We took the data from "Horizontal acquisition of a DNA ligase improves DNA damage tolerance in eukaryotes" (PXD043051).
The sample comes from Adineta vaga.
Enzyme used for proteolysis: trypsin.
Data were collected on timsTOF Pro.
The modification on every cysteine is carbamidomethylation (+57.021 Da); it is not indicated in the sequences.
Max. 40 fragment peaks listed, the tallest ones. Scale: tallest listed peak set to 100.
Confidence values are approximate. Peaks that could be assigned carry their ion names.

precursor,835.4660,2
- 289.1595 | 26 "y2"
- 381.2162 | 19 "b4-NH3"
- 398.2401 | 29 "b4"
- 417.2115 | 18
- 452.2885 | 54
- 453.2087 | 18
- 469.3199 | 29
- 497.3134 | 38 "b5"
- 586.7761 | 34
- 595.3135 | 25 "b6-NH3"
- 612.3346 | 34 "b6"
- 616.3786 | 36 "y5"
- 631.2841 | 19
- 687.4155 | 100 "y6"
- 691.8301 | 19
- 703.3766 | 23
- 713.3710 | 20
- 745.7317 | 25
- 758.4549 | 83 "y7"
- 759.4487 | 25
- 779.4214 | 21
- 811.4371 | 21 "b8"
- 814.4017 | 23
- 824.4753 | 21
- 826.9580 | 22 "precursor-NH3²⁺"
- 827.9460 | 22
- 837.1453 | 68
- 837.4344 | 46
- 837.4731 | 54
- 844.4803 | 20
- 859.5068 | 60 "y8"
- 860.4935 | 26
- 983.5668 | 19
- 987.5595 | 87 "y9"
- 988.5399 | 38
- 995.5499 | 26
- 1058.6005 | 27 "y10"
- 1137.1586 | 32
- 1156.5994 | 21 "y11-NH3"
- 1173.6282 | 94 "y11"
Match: IGINVDAQTAATLLNR [0.99]
PTMs: none | Monoisotopic mass: 1668.9159 Da | Share of listed intensity explained: 51% | Bonds covered: 9 of 15 | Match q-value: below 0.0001 | Protein: Phenylalanine--tRNA ligase beta subunit (EDS130_LOCUS12531, A0A814WMK4) | Residues: 302-317 | Residues the ladder does not order: I1-N4, T12-L14, N15-R16